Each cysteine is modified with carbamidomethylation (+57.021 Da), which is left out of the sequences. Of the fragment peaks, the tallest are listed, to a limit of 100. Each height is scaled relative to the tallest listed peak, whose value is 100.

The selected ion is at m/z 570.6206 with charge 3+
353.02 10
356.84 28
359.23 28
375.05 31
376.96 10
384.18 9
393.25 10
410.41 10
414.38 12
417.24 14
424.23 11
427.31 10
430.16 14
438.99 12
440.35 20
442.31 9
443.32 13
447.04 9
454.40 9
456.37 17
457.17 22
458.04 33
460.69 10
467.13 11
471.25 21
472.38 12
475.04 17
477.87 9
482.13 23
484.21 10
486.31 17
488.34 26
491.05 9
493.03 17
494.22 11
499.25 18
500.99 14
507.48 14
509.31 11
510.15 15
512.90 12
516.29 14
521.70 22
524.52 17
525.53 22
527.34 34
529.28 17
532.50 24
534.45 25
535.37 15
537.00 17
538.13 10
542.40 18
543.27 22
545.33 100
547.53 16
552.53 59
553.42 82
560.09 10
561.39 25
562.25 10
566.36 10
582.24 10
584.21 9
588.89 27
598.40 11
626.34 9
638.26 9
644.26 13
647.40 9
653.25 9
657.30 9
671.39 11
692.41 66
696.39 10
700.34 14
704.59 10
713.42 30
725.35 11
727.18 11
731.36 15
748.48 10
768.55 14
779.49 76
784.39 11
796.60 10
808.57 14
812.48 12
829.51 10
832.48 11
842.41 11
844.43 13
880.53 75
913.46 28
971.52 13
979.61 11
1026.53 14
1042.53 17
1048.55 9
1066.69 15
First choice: VGSDVWSVTSFGELAR (very high, 99%)
Calculated mass: 1708.8420 Da
Intensity explained: 28%
Bond coverage: 7 of 15
Observed mass: 1708.840 Da
Matched peaks:
359.23,y3 or b4
488.34,y4
527.34,y5-H2O
545.33,y5
626.34,b6-H2O
644.26,b6
692.41,y6
713.42,b7-H2O
731.36,b7
768.55,b15 2+ or y14-H2O 2+
779.49,y7
880.53,y8
979.61,y9
1066.69,y10

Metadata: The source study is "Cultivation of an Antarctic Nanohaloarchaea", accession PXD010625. Experimental condition: run type: fraction series; organism: Candidatus Nanohaloarchaeum antarcticus with Halorubrum lacusprofundi (enrichment co-culture); material: cells (whole cell protein extract); extract: SDS-PAGE gel slice, in-gel trypsin digest; fraction: gel slice 95-175 kDa. The proteins were cleaved with trypsin. Tandem mass spectra were obtained on Orbitrap Fusion Lumos. MS2 resolution: low (0.5 m/z tolerance).